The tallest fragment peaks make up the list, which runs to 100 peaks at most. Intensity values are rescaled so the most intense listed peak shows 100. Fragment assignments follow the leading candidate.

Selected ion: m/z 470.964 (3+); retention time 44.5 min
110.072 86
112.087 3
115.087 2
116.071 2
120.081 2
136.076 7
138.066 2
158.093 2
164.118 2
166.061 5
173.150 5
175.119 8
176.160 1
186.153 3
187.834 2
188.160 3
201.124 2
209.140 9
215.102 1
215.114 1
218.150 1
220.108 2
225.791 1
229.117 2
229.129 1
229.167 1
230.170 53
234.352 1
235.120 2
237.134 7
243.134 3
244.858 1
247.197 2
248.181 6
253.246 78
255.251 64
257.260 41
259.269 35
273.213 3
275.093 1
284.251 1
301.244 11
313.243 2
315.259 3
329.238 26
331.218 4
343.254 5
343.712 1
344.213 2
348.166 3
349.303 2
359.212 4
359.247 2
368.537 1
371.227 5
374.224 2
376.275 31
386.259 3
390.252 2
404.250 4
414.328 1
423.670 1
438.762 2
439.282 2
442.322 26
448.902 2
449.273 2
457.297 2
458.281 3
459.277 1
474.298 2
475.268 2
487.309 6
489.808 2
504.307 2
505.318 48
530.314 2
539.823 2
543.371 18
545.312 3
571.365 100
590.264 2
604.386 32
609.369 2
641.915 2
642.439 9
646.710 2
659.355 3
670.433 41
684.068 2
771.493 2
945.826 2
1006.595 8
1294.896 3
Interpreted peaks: y1 +K(+229.16) (376.28) | y2 +E (505.32) | y3 +V (604.39) | y4^2 +H (371.23) | b1 +(+229.16)-V (329.24) | b2 +L (442.32) | b3 +E (571.37) | b4 +V (670.43) | b5^2 +H (404.25) | y1-17 (359.25) | y2-18 (487.31) | a1 (301.24) | a2 (414.33) | a3 (543.37) | a4 (642.44) | internal EV-28 (201.12) | internal VH-28 (209.14) | internal EV (229.12) | internal VH (237.13) | internal LE (243.13) | imm H (110.07) | cleaved tag (230.17)
Shortlist:
* (+229.16)-VLEVHVEK(+229.16) [firm]
Modified residues: a TMT 6/10/11-plex tag on the N-terminus and a TMT 6/10/11-plex tag on K8; Molecular formula: C59[13C]8H113N13[15N]2O17; Share of listed intensity explained: 58%; Bond coverage: 7 of 7

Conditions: The origin of the sample is Lathyrus oleraceus subsp. oleraceus. Sample details: material: seed protein isolate. Digestion: trypsin. The data come from Q Exactive.